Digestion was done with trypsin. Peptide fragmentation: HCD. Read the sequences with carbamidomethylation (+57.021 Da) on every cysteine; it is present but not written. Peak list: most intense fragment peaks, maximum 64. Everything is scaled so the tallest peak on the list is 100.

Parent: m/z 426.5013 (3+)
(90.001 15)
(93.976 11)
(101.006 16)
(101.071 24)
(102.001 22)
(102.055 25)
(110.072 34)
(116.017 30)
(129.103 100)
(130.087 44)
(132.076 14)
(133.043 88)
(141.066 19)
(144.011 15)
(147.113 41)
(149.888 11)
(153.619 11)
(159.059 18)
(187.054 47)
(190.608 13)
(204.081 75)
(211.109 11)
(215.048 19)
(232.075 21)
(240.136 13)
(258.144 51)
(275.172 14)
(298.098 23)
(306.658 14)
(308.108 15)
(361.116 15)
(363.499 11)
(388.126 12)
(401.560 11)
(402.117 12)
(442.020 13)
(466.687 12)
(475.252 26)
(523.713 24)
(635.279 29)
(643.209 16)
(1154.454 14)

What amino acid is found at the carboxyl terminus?
Lysine (K).

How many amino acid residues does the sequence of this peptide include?
10 residues.

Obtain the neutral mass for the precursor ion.
The calculation (m/z − 1.00728) × 3 returns 1276.482 Da.

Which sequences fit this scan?
1. CANCHCAEQK	99%

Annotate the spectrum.
imm(Q) (101.07); imm(E) (102.06); imm(H) (110.07); y1-18 (129.10); y1-17 (130.09); a1 (133.04); y1 (147.11); a2 (204.08); b2 (232.08); y2-17 (258.14); y2 (275.17); int. CH (298.10); int. CAE (361.12); y7^2+ (466.69); y4 (475.25); y8^2+ (523.71); y5 (635.28); b5 (643.21)

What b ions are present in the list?
b2 and b5.

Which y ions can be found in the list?
y1, y2, y4, y5, y7 and y8.

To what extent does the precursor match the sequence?
Referenced to the computed m/z of 426.4988, the error is +5.8 ppm.

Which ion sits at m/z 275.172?
The peak at m/z 275.172 is assigned to y2, which represents the last 2 residues (QK), charge 1+.